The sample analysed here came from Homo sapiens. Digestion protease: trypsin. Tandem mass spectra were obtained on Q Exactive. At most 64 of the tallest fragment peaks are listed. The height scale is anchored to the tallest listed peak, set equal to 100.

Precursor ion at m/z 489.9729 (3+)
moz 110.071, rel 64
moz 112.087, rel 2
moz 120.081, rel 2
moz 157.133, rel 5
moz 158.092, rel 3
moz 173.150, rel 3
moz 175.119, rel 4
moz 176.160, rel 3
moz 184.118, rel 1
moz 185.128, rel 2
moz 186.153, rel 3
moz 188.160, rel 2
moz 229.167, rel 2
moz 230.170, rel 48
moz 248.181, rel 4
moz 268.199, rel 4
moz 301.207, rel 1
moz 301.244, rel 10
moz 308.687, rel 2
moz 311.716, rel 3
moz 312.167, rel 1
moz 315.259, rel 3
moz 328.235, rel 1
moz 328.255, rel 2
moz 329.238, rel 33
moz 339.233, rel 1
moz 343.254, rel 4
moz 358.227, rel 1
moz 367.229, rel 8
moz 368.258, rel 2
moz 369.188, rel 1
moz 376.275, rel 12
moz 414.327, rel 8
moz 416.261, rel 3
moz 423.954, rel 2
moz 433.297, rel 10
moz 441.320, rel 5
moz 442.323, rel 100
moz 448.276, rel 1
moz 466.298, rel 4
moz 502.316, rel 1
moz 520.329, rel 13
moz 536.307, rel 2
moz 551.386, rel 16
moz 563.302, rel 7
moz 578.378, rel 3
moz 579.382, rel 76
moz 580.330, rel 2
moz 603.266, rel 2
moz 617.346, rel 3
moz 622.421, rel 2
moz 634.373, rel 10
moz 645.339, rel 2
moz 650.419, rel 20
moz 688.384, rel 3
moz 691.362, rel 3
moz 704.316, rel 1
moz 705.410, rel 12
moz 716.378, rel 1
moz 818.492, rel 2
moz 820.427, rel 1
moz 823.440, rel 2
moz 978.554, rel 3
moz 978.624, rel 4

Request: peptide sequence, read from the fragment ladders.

The precursor's neutral mass is 1466.897 Da, given m/z 489.9729 and charge 3+.

Start at 19.018 (water plus a proton) and follow the y series from the C-terminus:
y1 376.275: +357.257 = K(+229.16)
y2 433.297: +57.022 = G
y3 520.329: +87.032 = S
y4 634.373: +114.044 = N
y5 705.410: +71.037 = A
y6 818.492: +113.082 = L/I
Difference between MH+ and the last y ion: 649.41 = an unread stretch

b ladder (N-terminus first), start = proton (1.007):
b1 329.238: +328.231 = V with the terminal +229.16
b2 442.323: +113.085 = L/I
b3 579.382: +137.059 = H
b4 650.419: +71.037 = A

Answer: the peptide is [TMT6plex]-VIHAIANSGK[TMT6plex], with calculated mass 1466.897 Da. The steps do not tell L from I, so the letters chosen there are not shown by the ladders.

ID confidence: very strong
Labelled peaks: 110.071 [immonium H] | 157.133 [int(AI-CO)] | 185.128 [int(AI)] | 230.170 [cleaved tag] | 301.244 [a1] | 308.687 [y4-H2O^2+] | 329.238 [b1] | 376.275 [y1] | 414.327 [a2] | 433.297 [y2] | 442.323 [b2] | 502.316 [y3-H2O] | 520.329 [y3] | 551.386 [a3] | 579.382 [b3] | 617.346 [y4-NH3] | 622.421 [a4] | 634.373 [y4] | 650.419 [b4] | 688.384 [y5-NH3] | 705.410 [y5] | 818.492 [y6]